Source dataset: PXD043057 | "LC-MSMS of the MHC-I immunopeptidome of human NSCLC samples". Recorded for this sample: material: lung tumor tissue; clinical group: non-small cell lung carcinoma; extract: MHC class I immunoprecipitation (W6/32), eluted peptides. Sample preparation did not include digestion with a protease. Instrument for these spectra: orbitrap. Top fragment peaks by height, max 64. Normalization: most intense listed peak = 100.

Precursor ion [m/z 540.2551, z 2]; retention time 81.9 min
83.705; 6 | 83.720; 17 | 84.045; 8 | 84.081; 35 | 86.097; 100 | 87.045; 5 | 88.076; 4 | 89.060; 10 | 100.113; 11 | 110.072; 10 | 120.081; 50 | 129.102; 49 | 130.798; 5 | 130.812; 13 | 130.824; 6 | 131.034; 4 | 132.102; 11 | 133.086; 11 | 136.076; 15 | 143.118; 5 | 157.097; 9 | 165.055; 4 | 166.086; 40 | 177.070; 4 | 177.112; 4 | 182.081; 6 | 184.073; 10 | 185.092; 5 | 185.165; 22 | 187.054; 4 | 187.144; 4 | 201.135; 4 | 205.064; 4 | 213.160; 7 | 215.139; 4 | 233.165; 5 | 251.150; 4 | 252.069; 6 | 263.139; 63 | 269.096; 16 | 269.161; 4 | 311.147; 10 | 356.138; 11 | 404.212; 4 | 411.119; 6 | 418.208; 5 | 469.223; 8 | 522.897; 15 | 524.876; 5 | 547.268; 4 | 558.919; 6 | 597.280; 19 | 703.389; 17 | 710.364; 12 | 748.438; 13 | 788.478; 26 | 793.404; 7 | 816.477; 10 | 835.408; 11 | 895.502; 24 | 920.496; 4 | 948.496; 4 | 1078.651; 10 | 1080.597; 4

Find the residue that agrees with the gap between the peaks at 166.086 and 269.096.
Observed 103.010, residue mass 103.009, matched to cysteine (C).

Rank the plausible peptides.
1. SMHLQLTCF: 0.99

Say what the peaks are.
166.086 -> y1+ | 269.096 -> y2+ | 356.138 -> b3+ | 469.223 -> b4+ | 597.280 -> b5+ | 710.364 -> b6+ | 793.404 -> b7-H2O+ | 84.045 -> Q-NH3 immonium | 86.097 -> L/I immonium | 110.072 -> H immonium | 120.081 -> F immonium